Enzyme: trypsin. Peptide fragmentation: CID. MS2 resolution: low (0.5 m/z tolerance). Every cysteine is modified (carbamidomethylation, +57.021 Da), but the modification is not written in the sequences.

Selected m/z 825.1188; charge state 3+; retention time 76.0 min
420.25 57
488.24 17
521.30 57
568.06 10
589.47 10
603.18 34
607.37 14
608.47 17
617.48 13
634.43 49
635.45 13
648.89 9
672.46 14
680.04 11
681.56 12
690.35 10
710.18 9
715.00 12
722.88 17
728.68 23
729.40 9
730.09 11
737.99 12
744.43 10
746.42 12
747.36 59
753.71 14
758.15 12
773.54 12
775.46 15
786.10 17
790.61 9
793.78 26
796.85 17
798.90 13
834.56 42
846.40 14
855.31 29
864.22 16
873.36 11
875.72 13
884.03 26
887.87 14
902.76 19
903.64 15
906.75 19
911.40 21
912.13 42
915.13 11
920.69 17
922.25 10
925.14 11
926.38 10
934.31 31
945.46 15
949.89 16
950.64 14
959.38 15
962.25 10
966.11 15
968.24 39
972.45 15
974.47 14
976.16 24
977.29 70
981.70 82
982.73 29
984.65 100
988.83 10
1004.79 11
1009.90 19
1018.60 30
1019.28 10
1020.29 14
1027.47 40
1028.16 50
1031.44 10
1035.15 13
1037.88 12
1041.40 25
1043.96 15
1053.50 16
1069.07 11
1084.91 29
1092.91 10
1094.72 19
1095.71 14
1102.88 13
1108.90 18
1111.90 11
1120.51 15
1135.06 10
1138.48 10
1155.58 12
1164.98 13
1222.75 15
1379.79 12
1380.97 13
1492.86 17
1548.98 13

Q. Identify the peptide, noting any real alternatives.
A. GFTSLTTTDLTLQLFSLLTSVSK
Estimated probability: 99%
Not ruled out: -

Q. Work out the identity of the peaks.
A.
984.65	y18++
981.70	y9
977.29	b18++
747.36	y7 or b14++
420.25	y4
521.30	y5
634.43	y6
834.56	y8
1027.47	b19++
968.24	b18-H2O++
934.31	y17++
1084.91	y20++
982.73	y9 13C
1041.40	y19++
1094.72	y10
1492.86	b14
488.24	b5-H2O
920.69	b17++
864.22	b16++
775.46	y14++
1222.75	y11
607.37	b6
1095.71	y10 13C
635.45	y6 13C
1380.97	b13 13C
1379.79	b13
1135.06	y21++
690.35	b7-H2O or b13++

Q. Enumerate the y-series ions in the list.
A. y4, y5, y6, y8, y9, y10, y11, y14, y17, y18, y19, y20 and y21.

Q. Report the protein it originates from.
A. Protein furry homolog (Fry, E9Q8I9, Mus musculus), residues 2115 to 2137.